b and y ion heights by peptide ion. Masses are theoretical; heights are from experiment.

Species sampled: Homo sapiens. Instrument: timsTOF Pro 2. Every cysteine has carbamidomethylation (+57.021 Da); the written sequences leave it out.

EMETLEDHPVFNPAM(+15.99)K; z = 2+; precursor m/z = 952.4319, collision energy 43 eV
462.238 100 y4
723.349 17 y6
822.418 63 y7
919.471 63 y8
1171.556 49 y10

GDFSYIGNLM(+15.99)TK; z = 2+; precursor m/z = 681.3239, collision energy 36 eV
248.160 29 y2
395.196 21 y3
407.156 26 b4
508.280 22 y4
570.219 30 b5
622.323 15 y5
679.344 100 y6
683.304 10 b6
740.325 13 b7
792.428 43 y7
955.492 42 y8
1042.524 21 y9
1189.592 25 y10

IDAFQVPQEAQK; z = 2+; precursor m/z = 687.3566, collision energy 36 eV
229.118 33 b2
275.171 35 y2
300.155 44 b3
346.208 38 y3
447.224 46 b4
475.251 49 y4
575.282 15 b5
674.351 35 b6
700.362 100 y6
799.431 41 y7
927.489 34 y8
1074.558 36 y9
1145.595 31 y10
1260.622 18 y11

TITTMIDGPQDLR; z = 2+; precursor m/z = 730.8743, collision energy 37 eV
215.139 46 b2
288.203 46 y2
316.187 32 b3
403.230 36 y3
417.234 100 b4
531.289 12 y4
548.275 55 b5
628.341 35 y5
661.359 38 b6
685.363 63 y6
776.386 24 b7
800.390 65 y7
833.407 17 b8
913.474 71 y8
1044.514 29 y9
1145.562 27 y10
1246.610 37 y11